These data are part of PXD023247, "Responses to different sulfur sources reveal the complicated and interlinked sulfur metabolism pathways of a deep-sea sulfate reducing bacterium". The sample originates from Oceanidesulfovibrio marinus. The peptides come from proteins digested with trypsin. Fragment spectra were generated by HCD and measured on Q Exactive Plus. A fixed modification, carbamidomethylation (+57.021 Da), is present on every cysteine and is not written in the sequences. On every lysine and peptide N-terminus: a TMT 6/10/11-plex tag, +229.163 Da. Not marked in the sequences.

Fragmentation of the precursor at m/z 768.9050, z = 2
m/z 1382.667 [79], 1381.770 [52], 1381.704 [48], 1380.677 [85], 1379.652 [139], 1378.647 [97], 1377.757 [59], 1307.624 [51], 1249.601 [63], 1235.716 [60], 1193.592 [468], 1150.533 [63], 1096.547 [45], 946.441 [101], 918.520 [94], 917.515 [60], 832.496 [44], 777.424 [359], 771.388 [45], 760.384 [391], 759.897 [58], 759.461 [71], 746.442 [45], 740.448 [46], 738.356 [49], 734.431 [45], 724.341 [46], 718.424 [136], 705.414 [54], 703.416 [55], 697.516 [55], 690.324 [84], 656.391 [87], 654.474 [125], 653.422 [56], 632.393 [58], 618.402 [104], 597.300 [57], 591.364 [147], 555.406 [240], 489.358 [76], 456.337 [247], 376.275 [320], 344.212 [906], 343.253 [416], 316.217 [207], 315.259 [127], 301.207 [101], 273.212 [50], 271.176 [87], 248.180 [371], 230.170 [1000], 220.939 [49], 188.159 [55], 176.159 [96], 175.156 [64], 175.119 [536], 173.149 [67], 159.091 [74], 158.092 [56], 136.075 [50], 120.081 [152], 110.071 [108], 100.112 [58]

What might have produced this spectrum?
NPGFDGEFGVIR (0.99)

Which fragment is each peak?
230.170 [tag ion], 344.212 [b1], 175.119 [y1], 1193.592 [y11], 760.384 [b5], 777.424 [y7], 316.217 [a1], 120.081 [imm. F], 591.364 [y5], 946.441 [b7], 271.176 [y2-NH3], 1249.601 [b10], 1150.533 [b9], 759.897 [precursor-H2O^2+], 597.300 [y11^2+], 158.092 [y1-NH3], 1096.547 [y10]
Another precursor seems to contribute: ASTTLVDELK, 2+, precursor 767.96. Ions: 376.275 [y1], 489.358 [y2], 618.402 [y3], 703.416 [b5], 832.496 [y5], 917.515 [b7]